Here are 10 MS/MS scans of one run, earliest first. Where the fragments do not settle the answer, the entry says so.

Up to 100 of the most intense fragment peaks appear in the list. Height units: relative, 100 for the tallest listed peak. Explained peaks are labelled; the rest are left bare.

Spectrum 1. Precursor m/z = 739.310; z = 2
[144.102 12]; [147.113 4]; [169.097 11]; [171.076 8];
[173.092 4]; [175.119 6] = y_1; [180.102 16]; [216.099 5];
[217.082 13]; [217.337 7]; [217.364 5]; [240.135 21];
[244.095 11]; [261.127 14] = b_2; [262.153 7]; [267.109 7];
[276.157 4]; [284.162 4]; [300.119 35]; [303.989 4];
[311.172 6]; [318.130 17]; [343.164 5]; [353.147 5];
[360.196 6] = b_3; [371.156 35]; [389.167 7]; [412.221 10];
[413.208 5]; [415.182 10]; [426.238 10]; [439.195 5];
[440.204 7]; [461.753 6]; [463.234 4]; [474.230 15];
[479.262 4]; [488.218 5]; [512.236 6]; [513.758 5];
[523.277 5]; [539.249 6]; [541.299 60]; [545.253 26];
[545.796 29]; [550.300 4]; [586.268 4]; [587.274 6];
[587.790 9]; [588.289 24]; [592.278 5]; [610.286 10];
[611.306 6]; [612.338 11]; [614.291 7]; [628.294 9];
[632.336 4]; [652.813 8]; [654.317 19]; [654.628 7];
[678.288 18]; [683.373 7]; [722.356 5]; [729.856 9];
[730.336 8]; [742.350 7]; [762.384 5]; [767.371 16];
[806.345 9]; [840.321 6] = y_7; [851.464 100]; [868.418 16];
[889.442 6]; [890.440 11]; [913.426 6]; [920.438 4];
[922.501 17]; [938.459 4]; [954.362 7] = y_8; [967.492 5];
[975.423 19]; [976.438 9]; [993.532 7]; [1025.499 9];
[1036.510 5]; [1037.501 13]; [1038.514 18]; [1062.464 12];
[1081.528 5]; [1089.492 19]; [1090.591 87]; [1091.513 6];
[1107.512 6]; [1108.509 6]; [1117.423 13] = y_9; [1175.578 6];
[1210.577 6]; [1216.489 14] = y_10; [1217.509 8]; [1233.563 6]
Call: LM[Oxidation]VYNSESDSC[Carbamidomethyl]R via the M+1 peak
Chance of being right: 0.75

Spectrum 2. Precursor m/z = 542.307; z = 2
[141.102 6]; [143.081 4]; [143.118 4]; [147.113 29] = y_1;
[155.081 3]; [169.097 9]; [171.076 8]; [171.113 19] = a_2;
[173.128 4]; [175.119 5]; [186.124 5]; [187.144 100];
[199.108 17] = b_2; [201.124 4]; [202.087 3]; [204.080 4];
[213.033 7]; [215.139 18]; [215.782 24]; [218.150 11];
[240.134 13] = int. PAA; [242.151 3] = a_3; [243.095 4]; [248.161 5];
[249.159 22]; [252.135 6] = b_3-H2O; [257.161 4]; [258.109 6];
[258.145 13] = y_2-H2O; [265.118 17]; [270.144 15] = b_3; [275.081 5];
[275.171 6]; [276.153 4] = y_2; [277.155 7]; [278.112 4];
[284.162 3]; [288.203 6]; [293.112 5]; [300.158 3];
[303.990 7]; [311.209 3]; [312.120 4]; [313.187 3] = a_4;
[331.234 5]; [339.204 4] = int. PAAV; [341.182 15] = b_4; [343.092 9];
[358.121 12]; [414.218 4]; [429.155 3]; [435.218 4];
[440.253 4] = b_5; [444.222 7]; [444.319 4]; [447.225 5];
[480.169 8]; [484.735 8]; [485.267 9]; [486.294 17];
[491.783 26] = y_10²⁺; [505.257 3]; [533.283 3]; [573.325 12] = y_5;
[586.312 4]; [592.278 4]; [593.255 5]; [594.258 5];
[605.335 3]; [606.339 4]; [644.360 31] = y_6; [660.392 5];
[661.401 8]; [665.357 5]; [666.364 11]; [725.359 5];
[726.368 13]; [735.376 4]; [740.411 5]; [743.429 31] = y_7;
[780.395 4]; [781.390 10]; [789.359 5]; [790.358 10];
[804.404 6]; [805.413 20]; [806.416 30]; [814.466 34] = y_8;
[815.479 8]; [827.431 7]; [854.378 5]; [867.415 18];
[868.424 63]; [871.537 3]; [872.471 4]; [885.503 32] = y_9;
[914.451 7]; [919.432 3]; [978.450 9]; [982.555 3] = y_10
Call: TPAAVAAP[Oxidation]IEK
Chance of being right: 0.35

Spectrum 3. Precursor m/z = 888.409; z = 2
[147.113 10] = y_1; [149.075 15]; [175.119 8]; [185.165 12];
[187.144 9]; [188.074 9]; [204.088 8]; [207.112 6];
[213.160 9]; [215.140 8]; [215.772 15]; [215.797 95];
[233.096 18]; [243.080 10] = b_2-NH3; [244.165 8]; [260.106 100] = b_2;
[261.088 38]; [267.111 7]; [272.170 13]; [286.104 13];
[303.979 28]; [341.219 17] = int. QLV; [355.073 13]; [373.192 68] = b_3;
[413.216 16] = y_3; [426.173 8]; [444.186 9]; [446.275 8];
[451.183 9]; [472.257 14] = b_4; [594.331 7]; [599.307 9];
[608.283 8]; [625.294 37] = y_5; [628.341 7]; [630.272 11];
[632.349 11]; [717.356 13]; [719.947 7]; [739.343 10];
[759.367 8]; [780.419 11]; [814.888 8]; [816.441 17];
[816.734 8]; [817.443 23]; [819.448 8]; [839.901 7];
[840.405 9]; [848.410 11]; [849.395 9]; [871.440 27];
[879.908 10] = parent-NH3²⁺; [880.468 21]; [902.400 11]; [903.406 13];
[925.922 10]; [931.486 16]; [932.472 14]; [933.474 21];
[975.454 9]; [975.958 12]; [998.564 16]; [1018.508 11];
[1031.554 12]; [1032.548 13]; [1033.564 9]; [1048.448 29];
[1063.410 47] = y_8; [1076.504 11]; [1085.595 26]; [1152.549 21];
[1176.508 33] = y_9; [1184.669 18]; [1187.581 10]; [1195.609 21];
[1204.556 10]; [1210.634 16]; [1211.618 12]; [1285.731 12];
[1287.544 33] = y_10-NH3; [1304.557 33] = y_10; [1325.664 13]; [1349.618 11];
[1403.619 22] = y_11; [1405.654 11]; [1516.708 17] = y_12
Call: MQLVQLC[Carbamidomethyl]YN[Deamidated]PDHEK
Chance of being right: 0.85
Elemental formula: C76H118N20O25S2; Theoretical neutral mass: 1774.8018 Da; Bonds covered: 8 of 13

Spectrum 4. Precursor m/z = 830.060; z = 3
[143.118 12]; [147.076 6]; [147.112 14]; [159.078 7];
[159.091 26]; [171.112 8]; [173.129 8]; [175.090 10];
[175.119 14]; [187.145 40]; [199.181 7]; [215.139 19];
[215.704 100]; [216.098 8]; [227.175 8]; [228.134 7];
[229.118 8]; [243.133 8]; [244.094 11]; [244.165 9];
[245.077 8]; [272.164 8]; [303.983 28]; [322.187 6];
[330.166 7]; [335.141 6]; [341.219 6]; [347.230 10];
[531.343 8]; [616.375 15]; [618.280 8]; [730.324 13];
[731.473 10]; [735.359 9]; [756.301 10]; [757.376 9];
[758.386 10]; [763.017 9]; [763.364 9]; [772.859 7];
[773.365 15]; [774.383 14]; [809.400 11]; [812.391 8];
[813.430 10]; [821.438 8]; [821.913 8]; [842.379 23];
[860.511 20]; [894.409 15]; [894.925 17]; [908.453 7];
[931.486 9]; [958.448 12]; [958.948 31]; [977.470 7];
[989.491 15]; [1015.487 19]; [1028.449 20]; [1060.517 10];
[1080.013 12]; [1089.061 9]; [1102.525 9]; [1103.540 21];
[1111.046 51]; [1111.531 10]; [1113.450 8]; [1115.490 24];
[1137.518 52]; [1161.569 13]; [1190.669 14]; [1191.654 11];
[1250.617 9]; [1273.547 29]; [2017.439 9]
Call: no confident match

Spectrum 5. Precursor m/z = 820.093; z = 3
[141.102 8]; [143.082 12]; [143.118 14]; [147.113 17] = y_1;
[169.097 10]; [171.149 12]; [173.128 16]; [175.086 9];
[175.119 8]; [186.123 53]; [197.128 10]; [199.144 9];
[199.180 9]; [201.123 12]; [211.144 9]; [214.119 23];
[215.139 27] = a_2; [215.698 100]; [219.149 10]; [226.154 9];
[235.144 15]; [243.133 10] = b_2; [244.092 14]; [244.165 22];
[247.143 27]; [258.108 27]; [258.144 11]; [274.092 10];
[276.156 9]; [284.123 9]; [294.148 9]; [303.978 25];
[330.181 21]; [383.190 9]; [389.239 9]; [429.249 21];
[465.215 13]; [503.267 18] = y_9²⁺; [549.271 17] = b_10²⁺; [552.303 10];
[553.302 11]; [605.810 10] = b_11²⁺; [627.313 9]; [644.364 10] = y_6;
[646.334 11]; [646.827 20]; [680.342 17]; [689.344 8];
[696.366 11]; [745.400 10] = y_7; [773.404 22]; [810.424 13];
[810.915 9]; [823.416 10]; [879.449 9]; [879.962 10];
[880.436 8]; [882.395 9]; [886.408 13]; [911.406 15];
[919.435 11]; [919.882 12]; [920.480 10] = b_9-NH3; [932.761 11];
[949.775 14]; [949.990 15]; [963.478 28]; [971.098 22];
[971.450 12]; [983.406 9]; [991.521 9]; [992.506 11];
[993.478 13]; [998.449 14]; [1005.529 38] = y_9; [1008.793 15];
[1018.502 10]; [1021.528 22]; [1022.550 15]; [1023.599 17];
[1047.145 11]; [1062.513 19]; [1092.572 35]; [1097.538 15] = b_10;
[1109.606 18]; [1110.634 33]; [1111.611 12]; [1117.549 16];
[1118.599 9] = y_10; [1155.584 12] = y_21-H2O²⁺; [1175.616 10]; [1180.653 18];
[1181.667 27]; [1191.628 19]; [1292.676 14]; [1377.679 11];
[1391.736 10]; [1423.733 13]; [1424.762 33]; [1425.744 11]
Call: EIPADVKPSC[Carbamidomethyl]LELPYTAPLESK via the M+1 peak
Chance of being right: 0.80

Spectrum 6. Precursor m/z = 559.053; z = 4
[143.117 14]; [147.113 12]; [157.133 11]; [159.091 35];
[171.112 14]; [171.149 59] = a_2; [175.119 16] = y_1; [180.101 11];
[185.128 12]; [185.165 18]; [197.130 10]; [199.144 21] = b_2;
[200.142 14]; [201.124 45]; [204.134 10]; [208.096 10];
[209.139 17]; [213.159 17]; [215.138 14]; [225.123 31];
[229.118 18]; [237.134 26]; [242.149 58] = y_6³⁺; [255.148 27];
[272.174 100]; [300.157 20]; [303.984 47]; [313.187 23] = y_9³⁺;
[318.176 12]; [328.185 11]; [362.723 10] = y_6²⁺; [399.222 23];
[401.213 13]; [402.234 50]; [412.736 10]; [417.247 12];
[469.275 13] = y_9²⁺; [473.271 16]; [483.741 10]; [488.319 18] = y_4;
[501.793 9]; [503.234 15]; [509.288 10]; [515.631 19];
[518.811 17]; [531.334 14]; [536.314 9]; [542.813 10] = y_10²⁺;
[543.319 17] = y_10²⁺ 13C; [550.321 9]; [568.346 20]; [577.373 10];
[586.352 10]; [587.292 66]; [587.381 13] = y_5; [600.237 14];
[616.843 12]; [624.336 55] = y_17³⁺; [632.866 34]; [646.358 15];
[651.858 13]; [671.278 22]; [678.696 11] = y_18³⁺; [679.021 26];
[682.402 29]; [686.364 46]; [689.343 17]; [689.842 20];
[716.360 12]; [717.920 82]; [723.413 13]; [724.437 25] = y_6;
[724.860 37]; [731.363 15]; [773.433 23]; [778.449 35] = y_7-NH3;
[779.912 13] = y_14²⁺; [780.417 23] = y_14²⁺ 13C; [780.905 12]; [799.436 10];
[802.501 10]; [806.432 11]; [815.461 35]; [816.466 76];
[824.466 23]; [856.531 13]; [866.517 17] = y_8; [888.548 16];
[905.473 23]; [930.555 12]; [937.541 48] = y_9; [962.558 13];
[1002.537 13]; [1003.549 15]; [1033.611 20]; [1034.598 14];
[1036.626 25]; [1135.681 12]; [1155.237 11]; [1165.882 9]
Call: VVYPSKMDLDFAAAHVTVLR via the M+1 peak
Chance of being right: 0.99
Elemental formula: C102H162N26O28S; Theoretical neutral mass: 2231.1773 Da; Bonds covered: 10 of 19

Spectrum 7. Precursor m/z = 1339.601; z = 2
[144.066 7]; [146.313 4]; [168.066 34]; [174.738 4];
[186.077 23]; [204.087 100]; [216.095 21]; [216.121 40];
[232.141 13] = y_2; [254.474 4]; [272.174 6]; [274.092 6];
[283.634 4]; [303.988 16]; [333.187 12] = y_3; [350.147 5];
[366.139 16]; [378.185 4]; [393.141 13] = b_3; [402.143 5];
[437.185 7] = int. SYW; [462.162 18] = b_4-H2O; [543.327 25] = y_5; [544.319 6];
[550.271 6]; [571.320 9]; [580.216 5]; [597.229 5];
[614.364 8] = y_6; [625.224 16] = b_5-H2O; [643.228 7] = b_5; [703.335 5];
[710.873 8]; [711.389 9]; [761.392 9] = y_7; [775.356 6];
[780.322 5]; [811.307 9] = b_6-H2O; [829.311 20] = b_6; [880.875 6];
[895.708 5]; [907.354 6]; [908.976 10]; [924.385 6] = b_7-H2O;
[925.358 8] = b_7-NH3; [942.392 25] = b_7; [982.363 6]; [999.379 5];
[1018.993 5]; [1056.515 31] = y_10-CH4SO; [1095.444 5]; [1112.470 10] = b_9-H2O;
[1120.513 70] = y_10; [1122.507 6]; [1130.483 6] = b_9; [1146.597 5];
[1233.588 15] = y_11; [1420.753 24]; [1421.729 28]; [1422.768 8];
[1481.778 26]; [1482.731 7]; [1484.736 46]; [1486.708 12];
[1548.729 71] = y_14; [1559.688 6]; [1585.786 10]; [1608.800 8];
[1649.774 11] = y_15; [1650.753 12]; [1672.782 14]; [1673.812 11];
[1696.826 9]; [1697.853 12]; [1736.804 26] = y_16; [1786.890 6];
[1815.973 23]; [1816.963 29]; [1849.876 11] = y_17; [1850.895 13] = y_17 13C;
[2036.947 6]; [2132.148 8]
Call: NDYSYWLSTPAM[Oxidation]IPM[Oxidation]DM[Oxidation]APITGR
Chance of being right: 0.45
Not ruled out: NDYSYWLSTPAM[Oxidation]IP[Oxidation]MDM[Oxidation]APITGR 0.15; NDYSYWLSTP[Oxidation]AMIPM[Oxidation]DM[Oxidation]APITGR 0.10

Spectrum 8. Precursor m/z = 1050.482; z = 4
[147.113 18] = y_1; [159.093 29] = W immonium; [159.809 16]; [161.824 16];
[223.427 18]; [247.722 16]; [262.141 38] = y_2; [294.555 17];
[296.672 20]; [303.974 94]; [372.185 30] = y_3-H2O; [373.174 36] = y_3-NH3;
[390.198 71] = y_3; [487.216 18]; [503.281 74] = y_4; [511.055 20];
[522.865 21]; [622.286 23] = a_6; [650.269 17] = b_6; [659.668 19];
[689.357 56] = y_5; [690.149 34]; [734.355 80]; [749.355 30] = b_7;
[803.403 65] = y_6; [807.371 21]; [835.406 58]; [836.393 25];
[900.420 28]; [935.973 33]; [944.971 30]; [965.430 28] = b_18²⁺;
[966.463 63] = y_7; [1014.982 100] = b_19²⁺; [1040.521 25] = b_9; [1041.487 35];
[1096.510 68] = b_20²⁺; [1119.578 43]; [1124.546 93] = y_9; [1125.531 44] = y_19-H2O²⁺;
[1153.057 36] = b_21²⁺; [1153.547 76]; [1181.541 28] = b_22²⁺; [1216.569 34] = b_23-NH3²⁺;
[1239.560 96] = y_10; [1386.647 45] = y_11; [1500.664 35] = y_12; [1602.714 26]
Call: YSGDNIVYKPPGHSAPDMVYLGSM[Oxidation]TNFDGTYNWIQDK via the M+2 peak
Chance of being right: 0.95
Not ruled out: YSGDNIVYKPPGHSAPDMVYLGSM[Oxidation]TN[Deamidated]FDGTYNWIQDK via the M+1 peak 0.05
Elemental formula: C188H270N46O60S2; Theoretical neutral mass: 4195.8932 Da; Bonds covered: 19 of 36

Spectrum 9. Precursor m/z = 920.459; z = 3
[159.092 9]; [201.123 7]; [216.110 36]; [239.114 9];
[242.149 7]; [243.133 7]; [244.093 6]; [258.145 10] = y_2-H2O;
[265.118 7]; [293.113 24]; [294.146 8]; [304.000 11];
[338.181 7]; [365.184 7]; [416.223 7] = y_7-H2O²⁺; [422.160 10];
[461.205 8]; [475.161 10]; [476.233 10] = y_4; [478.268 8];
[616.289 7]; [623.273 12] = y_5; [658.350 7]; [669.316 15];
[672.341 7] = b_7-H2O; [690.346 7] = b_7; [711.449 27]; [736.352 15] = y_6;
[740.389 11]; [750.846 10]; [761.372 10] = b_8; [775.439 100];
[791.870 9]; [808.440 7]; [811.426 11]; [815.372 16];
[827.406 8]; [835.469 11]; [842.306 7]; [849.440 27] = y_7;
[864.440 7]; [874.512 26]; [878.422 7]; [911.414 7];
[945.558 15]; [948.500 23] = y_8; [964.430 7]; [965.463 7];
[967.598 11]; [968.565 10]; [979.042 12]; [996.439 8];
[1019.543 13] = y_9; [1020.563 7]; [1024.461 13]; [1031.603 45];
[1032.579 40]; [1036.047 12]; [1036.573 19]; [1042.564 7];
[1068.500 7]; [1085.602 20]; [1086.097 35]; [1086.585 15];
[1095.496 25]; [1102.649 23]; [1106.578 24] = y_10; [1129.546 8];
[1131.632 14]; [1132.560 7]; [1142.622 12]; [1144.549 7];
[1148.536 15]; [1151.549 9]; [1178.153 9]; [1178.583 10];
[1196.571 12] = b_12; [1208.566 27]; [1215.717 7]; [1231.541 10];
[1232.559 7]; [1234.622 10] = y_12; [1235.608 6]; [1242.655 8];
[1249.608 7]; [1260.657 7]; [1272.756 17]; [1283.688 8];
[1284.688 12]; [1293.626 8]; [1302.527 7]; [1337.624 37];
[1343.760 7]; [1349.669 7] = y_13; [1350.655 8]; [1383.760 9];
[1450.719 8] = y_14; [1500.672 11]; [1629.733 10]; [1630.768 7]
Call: PYGTVTAANSSFLTDGASAVLIM[Oxidation]AEEK
Chance of being right: 0.90
Elemental formula: C120H191N29O43S; Theoretical neutral mass: 2758.3371 Da; Bonds covered: 13 of 26

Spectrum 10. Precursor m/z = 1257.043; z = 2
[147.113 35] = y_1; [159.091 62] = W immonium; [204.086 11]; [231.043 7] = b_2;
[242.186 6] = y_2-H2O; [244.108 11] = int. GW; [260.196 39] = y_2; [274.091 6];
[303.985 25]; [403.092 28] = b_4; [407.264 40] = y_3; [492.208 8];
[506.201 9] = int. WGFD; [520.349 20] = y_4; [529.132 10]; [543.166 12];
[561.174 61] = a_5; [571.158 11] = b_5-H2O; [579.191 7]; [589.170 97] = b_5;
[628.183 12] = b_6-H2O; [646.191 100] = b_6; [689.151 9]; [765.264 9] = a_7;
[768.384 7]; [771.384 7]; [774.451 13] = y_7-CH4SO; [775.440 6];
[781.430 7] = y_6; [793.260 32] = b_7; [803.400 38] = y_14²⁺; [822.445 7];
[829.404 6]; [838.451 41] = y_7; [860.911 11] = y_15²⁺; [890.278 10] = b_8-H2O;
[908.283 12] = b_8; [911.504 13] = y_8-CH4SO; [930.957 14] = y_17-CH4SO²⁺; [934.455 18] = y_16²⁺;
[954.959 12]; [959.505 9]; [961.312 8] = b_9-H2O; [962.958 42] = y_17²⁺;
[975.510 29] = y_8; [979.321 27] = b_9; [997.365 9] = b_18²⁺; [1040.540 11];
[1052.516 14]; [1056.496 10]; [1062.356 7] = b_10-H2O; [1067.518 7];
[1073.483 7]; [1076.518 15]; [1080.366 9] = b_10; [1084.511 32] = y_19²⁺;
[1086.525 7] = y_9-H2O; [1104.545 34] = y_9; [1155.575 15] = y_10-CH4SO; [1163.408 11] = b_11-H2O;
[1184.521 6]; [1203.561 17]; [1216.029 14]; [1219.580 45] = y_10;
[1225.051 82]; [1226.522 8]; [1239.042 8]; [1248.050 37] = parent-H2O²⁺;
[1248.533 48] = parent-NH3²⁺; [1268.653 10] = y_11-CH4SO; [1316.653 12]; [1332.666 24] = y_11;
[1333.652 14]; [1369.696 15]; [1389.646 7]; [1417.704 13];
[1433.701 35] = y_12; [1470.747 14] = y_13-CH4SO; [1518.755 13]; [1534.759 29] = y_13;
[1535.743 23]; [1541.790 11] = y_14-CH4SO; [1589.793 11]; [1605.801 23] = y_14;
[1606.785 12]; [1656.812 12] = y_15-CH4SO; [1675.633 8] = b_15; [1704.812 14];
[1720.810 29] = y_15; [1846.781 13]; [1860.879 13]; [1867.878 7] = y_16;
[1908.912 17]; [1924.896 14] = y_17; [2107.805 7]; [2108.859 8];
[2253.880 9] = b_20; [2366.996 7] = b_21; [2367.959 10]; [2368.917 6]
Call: C[Pyro-carbamidomethyl]SDGWGFDATTLDEHGNM[Oxidation]LFLK
Chance of being right: 0.75

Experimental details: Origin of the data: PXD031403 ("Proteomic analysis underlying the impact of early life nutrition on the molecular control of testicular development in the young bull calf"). Sample from Bos taurus. Protease used: trypsin. Fragmentation by HCD; spectra measured on Q Exactive.